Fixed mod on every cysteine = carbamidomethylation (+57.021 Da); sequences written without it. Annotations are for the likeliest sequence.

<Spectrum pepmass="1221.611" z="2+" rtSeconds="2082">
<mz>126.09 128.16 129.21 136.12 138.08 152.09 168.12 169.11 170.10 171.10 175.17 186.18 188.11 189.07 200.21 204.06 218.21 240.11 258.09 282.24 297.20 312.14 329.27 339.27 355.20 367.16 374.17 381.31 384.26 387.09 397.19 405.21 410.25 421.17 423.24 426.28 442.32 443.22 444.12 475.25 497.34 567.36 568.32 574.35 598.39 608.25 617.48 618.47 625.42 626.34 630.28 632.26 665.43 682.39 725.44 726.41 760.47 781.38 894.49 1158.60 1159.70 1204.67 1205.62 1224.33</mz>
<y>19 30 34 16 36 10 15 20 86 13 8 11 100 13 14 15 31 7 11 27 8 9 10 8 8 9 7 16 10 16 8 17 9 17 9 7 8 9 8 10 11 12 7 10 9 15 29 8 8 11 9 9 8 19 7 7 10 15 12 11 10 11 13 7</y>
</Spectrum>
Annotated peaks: {"475.25": "y4", "574.35": "y5 +V", "760.47": "y7 +AD", "1158.60": "y11", "442.32": "b4", "626.34": "b6 +AI", "725.44": "b7 +V", "129.21": "y1-H2O", "258.09": "y2-H2O", "608.25": "b6-H2O", "894.49": "b9-NH3", "598.39": "a6", "1159.70": "y11 M+1"}
Matches:
1) SEKPAIVGEPEM[Oxidation]PSTIADVAQEK (0.90)
Mods: oxidation on M12 | Elemental formula: C104H172N26O39S | Monoisotopic mass: 2441.1996 Da | Intensity explained: 16% | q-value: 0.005 | Protein: Dihydrofolate synthase/folylpolyglutamate synthase (folC, P08192) | Protein positions: 194-216 | Organism: Escherichia coli | Measured neutral mass: 2441.207 Da | Order taken from the database: S1-P4, A5-I6, G8-M12, P13-I16, A17-D18, A20-K23

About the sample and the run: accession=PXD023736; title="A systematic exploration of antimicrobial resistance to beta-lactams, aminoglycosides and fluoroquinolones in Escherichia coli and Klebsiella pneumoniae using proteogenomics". Species: Escherichia coli. Clinical Escherichia coli and Klebsiella pneumoniae isolates were profiled by whole genome sequencing, broth microdilution susceptibility testing and shotgun proteomics to see which antimicrobial resistance proteins can be detected by LC-MS/MS and explain resistance to beta-lactams, aminoglycosides and fluoroquinolones. Protein abundances, including porins, were compared between resistant and susceptible isolates. Protease used: trypsin. The measurements used Orbitrap Fusion Lumos as the mass spectrometer and HCD for fragmentation. The fragment scans are low resolution (about ±0.5 m/z).